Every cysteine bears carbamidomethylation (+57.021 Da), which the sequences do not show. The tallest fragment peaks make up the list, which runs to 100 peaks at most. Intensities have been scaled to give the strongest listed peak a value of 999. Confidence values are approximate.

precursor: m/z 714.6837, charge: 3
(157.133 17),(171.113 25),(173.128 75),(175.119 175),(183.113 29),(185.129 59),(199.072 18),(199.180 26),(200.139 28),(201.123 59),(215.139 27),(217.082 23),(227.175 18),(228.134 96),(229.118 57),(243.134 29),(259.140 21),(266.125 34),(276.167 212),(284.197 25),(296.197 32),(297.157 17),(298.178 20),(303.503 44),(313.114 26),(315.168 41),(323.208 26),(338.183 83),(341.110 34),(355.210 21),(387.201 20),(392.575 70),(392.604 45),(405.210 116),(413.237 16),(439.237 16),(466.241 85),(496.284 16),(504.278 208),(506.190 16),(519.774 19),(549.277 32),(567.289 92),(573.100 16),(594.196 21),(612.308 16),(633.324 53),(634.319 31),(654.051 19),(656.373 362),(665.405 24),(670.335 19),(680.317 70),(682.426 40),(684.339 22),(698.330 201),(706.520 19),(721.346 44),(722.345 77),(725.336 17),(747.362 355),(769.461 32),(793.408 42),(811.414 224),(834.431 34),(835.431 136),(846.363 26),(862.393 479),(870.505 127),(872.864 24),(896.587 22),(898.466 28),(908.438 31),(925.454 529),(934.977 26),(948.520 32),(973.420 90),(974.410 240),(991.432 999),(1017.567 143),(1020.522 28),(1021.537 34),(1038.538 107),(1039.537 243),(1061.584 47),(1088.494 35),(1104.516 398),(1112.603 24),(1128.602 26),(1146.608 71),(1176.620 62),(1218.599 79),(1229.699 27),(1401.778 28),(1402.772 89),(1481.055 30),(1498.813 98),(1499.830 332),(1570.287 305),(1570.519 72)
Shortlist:
1. SLHQTMLNLLEDNEVETR - high, 90%
PTMs: none; Formula: C89H148N26O33S; Share of listed intensity explained: 60%; Bonds covered: 16 of 17; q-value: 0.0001; From protein: Serine/threonine-protein phosphatase 4 regulatory subunit 4-like (A0A5K4F325); Location: 302-319; Residues the ladder does not order: S1-L2
Peak annotations: a2 at 173.13, y1 at 175.12, b2-18 at 183.11, LL-28 internal at 199.18, LN-28 internal at 200.14, b2 at 201.12, LE-28 internal at 215.14, LL internal at 227.18, LN internal at 228.13, EV internal at 229.12, LE internal at 243.13, y2-17 at 259.14, HQ internal at 266.13, y2 at 276.17, b3 at 338.18, y3-18 at 387.20, y3 at 405.21, b4 at 466.24, y4 at 504.28, b9^2 at 519.77, b5-18 at 549.28, b5 at 567.29, y5 at 633.32, a6 at 670.34, b6-18 at 680.32, b6 at 698.33, y6 at 747.36, b7-18 at 793.41, b7 at 811.41, y7 at 862.39, b8-17 at 908.44, b8 at 925.45, y8-18 at 973.42, y8-17 at 974.41, y8 at 991.43, b9-18 at 1020.52, b9 at 1038.54, y9 at 1104.52
Another precursor seems to contribute: ALVEFTLPPSSLR/2 at m/z 715.41, with b2 at 185.13, b3 at 284.20, b4 at 413.24, y6 at 656.37, y7 at 769.46, y8 at 870.51, y9 at 1017.57

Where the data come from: This one is from Schistosoma mansoni. Sample details: material: esophageal fragment; time: adult, 45 days after mouse infection. The protease here was trypsin.